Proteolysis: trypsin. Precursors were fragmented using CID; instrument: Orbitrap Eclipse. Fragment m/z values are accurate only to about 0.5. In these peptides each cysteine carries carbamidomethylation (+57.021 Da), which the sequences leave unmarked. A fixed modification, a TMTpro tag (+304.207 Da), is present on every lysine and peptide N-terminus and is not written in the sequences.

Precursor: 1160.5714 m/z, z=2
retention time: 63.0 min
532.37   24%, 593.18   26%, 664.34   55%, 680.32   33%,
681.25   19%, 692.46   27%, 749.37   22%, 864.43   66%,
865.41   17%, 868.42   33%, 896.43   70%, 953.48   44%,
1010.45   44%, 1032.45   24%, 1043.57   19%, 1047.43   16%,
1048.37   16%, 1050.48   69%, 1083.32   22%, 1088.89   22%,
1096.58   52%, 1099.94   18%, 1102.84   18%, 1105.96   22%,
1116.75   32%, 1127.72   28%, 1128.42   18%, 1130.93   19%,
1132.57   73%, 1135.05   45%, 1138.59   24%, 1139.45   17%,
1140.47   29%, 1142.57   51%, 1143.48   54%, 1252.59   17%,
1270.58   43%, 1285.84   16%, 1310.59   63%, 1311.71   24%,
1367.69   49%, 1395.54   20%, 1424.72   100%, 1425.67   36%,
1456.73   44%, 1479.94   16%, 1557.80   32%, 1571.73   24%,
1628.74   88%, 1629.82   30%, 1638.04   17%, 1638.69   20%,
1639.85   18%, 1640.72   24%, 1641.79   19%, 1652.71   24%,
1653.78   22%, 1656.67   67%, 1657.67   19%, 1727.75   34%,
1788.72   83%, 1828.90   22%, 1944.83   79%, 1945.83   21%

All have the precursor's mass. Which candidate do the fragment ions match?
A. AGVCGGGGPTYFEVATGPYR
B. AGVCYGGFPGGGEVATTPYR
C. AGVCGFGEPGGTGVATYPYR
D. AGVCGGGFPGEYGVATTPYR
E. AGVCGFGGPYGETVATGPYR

E fits best. b and y ions matched to peaks: 13 for A, 8 for B, 11 for C, 11 for D and 23 for E.

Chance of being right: 0.99
Fragment ions: [(593.18, "y5"), (664.34, "y6 +A"), (864.43, "y8 +TV"), (1050.48, "y10 +GE"), (1310.59, "y12 +PY"), (1367.69, "y13 +G"), (1424.72, "y14 +G"), (1571.73, "y15 +F"), (1628.74, "y16 +G"), (1788.72, "y17 +C"), (1944.83, "y19 +GV"), (532.37, "b3 +AGV"), (692.46, "b4 +C"), (749.37, "b5 +G"), (896.43, "b6 +F"), (953.48, "b7 +G"), (1010.45, "b8 +G"), (1270.58, "b10 +PY"), (1456.73, "b12 +GE"), (1557.80, "b13 +T"), (1656.67, "b14 +V"), (1727.75, "b15 +A"), (1828.90, "b16 +T"), (1032.45, "y10-H2O"), (1252.59, "b10-H2O"), (1638.69, "b14-H2O"), (868.42, "a6"), (865.41, "y8 13C"), (1311.71, "y12 13C"), (1425.67, "y14 13C"), (1629.82, "y16 13C"), (1639.85, "b14-H2O 13C"), (1657.67, "b14 13C"), (1945.83, "y19 13C")]